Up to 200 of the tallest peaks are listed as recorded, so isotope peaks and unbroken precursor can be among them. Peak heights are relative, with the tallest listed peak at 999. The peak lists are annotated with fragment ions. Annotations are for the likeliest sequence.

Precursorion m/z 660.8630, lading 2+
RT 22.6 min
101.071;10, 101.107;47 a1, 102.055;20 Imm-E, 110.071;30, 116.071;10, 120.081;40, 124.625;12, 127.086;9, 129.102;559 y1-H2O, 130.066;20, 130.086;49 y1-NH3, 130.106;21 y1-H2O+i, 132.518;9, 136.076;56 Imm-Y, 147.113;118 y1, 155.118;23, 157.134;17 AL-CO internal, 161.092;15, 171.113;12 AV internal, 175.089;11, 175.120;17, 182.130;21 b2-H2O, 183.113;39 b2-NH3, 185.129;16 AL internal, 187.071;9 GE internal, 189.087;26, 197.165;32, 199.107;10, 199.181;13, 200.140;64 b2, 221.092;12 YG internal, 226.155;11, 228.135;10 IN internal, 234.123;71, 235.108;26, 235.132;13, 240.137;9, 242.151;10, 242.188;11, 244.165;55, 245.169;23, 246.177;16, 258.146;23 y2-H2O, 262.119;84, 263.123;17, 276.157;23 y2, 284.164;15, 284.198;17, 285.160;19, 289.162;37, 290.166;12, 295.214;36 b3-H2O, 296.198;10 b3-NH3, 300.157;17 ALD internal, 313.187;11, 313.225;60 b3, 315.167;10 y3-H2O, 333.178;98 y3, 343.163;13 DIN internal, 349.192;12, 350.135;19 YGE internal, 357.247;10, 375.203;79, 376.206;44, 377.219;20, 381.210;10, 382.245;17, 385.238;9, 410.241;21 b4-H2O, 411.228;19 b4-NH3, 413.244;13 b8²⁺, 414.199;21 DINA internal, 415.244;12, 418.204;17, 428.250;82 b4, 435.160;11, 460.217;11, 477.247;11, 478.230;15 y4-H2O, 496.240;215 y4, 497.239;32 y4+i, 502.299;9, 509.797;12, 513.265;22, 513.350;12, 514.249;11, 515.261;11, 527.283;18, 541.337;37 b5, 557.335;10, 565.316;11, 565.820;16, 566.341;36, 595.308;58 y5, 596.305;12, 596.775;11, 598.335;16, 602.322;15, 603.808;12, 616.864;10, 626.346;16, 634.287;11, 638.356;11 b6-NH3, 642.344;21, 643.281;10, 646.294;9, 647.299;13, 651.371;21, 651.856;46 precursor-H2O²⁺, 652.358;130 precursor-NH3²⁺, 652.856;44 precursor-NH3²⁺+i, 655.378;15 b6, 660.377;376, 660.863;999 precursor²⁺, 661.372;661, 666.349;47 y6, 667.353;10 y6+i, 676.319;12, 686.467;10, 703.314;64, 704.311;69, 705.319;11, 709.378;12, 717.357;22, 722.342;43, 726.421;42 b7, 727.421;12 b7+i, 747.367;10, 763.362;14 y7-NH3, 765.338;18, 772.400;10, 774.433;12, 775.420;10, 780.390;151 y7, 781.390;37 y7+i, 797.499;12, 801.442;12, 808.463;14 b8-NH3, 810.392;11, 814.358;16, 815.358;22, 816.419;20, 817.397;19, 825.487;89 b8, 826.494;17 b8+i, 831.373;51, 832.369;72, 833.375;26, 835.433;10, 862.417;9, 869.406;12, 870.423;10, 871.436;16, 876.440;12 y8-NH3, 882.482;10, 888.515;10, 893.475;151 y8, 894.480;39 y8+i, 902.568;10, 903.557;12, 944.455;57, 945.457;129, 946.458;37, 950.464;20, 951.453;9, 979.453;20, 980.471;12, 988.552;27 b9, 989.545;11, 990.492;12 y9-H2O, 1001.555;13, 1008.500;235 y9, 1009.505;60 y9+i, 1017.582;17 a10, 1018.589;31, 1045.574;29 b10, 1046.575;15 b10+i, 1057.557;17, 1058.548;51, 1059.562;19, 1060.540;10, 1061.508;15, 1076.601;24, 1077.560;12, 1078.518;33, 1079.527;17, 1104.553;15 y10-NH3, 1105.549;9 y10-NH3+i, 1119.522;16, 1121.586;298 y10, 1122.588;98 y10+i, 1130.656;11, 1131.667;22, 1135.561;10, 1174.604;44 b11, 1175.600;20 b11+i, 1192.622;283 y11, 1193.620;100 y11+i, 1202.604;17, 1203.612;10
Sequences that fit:
1. KALDINAVYGEK (high, 99%)
Modified residues: none
Calculated monoisotopic mass: 1319.7085 Da
Backbone bonds with an ion: 11 of 11
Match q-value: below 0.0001
From protein: Beta-Ala-His dipeptidase (Celly_1612, F0RA92)
Species: Cellulophaga lytica
Stretches of unproven order: none
Looks chimeric with: NFIIQGGNADNR (2+), giving 175.120 = y1, 262.119 = b2, 289.162 = y2, 375.203 = b3, 646.294 = y6, 703.314 = y7, 831.373 = y8, 944.455 = y9

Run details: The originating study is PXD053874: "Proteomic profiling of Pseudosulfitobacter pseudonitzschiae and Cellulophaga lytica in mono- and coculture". The study covers Cellulophaga lytica and Pseudosulfitobacter pseudonitzschiae. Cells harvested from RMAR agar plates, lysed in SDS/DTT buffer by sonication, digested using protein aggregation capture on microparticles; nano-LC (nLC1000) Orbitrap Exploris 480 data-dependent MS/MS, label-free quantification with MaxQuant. Sample conditions: material: cells from agar colonies; medium: RMAR agar (1.2% agar). Enzyme: trypsin. Spectra from Orbitrap Exploris 480, fragmentation method HCD.